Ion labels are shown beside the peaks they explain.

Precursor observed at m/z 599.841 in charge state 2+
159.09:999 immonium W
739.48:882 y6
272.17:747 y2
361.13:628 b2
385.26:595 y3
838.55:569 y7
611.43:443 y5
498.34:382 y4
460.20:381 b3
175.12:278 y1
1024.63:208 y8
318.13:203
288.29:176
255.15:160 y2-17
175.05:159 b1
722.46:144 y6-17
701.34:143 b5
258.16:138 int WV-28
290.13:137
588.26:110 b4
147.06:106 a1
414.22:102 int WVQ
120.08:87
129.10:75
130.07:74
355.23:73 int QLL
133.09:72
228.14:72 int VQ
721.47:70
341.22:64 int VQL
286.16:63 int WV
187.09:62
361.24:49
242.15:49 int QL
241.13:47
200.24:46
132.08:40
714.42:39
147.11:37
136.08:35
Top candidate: [Carbamyl]-MWVQLLIPR
Confidence: very strong
Modifications: carbamylation on the N-terminus; Protein: Proteasome activator complex subunit 3 (PSME3, P61289); Location: 138-146; Residues whose order the peaks leave open: none

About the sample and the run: Origin (species): Homo sapiens. Experimental condition: run type: fraction series; strain: HEK293; material: cells; dose: 250 µg peptide; fraction: 05. The peptides come from proteins digested with trypsin. Spectra were acquired by HCD fragmentation.